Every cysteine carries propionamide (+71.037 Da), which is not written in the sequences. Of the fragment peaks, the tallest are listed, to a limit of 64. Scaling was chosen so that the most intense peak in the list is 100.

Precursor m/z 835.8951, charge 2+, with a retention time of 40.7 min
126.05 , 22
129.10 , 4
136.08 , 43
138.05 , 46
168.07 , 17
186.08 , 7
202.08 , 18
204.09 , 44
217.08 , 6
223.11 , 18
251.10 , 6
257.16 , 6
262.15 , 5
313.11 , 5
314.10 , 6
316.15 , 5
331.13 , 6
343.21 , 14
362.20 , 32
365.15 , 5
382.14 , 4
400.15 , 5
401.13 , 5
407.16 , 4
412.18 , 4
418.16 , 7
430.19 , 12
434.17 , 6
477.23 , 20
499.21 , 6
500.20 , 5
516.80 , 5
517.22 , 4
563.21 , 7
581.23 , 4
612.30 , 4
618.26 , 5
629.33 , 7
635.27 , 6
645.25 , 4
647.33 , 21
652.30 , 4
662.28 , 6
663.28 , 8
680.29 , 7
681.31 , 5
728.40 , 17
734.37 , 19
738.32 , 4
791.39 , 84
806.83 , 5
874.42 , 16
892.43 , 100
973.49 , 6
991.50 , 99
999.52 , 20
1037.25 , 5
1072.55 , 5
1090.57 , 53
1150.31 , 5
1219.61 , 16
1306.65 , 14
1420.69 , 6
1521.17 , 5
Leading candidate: YSNSEVVTGSGLDSQK
Match confidence: 99%
Alternative assignments: -
Calculated monoisotopic mass: 1669.7795 Da
Matched intensity: 68%
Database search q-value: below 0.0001
From protein: Cytoplasmic FMR1-interacting protein 2 (CYFIP2, Q96F07)
Residues: 366-381
Neutral mass: 1669.776 Da
Annotated peaks:
y3	362.20
y4	477.23
y6	647.33
y7	734.37
y8	791.39
y9	892.43
y10	991.50
y11	1090.57
y12	1219.61
y13	1306.65
y14	1420.69
b2	251.10
b3	365.15
b5	581.23
b6	680.29
y1-H2O	129.10
y2-H2O	257.16
y9-H2O	874.42
y10-H2O	973.49
b4-H2O	434.17
b5-H2O	563.21
b6-H2O	662.28
a2	223.11
int(SN)	202.08
int(SE)	217.08
int(NSE-H2O)	313.11
int(SEV)	316.15
int(NSE)	331.13
int(SNSE)	418.16
int(NSEV)	430.19
Imm-Y	136.08

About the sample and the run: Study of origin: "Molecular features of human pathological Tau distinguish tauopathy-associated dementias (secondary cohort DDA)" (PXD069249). Origin (species): Homo sapiens. Sample conditions: material: brain tissue, Brodmann area 39; extract: sarkosyl-insoluble fraction; clinical group: progressive supranuclear palsy. For digestion, trypsin was used. How were the spectra acquired? On Q Exactive HF, using HCD.